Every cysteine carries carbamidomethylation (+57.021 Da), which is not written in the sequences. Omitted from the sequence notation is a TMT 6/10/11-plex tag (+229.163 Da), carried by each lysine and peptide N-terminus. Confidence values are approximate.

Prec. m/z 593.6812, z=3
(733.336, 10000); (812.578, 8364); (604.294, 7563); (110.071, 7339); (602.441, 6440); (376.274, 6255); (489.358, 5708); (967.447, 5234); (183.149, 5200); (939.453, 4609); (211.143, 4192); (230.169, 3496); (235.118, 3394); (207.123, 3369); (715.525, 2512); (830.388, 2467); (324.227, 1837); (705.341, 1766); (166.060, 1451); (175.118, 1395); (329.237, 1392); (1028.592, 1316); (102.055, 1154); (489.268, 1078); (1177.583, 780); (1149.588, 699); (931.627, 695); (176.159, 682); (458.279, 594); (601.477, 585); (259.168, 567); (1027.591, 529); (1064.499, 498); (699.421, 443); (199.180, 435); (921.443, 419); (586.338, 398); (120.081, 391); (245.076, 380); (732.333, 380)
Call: VCDEPHPLLIK
Match confidence: secure
Elemental formula: C75[13C]8H137N17[15N]2O21S; Theoretical neutral mass: 1778.0166 Da; Mass error: +2.9 ppm; Backbone bonds with an ion: 10 of 10; Source protein: Replication factor C subunit 2 (NEMVEDRAFT_v1g209082, A7SA25); Location: 271-281; Order taken from the database: none
Peak identities:
  102.055 imm(E)
  110.071 imm(H)
  183.149 internal-PL-CO
  207.123 internal-PH-CO
  211.143 internal-PL
  230.169 tag ion
  235.118 internal-PH
  245.076 internal-DE
  324.227 internal-PLL
  329.237 b1
  376.274 y1
  489.268 b2
  489.358 y2
  602.441 y3
  604.294 b3
  705.341 a4
  715.525 y4
  733.336 b4
  812.578 y5
  830.388 b5
  939.453 a6
  967.447 b6
  1064.499 b7
  1149.588 a8
  1177.583 b8

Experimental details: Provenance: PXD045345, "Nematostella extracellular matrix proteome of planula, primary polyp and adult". Sample: Nematostella vectensis. Conditions of this sample: material: decellularized mesoglea (extracellular matrix). The proteins underwent trypsin digestion. Acquisition was done on Q Exactive.